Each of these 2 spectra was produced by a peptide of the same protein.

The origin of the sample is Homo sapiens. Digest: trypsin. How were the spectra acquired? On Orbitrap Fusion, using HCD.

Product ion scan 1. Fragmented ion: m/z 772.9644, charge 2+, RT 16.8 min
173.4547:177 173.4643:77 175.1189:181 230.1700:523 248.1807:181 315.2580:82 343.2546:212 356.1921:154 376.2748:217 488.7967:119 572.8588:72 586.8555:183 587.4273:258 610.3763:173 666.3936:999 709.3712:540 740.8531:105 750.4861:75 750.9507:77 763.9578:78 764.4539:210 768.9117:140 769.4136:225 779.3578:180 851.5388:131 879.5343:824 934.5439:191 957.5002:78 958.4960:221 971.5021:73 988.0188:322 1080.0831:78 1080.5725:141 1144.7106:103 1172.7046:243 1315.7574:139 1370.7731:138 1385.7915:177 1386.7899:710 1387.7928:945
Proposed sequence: [TMT6plex]-K[TMT6plex]YEPPVPTR
Probability: 99%
Assigned peaks: 666.3936 [y6]; 879.5343 [b3]; 230.1700 [cleaved tag]; 587.4273 [b1]; 1172.7046 [b6]; 958.4960 [y8]; 764.4539 [precursor-NH3^2+]; 586.8555 [b6^2+]; 175.1189 [y1]; 356.1921 [y3-NH3]; 851.5388 [a3]; 488.7967 [b4^2+]; 1144.7106 [a6]; 763.9578 [precursor-H2O^2+]; 750.4861 [b2]

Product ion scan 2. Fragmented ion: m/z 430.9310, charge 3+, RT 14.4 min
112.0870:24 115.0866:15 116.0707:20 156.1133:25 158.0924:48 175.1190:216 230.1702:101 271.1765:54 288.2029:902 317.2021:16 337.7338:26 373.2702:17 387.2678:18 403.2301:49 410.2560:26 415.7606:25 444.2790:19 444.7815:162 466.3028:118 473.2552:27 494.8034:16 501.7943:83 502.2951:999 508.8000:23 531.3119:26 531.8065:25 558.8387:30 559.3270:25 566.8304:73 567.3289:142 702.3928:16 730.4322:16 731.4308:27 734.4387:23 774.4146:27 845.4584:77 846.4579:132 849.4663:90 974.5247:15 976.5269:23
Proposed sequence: [TMT6plex]-SK[TMT6plex]VDDLR
Probability: 99%
Assigned peaks: 502.2951 [b5^2+]; 288.2029 [y2]; 175.1190 [y1]; 444.7815 [b4^2+]; 230.1702 [cleaved tag]; 271.1765 [y2-NH3]; 403.2301 [y3]; 158.0924 [y1-NH3]; 558.8387 [b6^2+]; 337.7338 [b2^2+]; 112.0870 [Imm-R-NH3]; 387.2678 [b3^2+]; 317.2021 [b1]

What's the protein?
26S proteasome regulatory subunit 4 (PSMC1, P62191).

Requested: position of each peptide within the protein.
KYEPPVPTR (24-32), SKVDDLR (97-103).

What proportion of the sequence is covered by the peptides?
The peptides cover 16 of the 440 residues, i.e. 4%.